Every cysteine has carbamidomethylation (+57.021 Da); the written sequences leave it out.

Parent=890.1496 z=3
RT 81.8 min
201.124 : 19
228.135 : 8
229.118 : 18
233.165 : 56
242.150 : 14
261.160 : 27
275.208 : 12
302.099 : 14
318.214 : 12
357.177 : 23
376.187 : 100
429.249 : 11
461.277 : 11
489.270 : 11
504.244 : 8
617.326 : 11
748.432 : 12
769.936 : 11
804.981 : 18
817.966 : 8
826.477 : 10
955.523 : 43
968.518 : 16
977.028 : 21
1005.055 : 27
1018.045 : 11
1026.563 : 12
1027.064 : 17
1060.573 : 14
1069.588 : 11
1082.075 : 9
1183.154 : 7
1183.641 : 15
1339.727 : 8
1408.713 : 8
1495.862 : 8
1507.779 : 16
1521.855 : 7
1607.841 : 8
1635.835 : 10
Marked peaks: -
Top hit: not identified

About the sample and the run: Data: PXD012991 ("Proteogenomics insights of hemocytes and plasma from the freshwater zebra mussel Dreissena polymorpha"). The sample is from Dreissena polymorpha. Proteins were digested with trypsin. Measured on Q Exactive.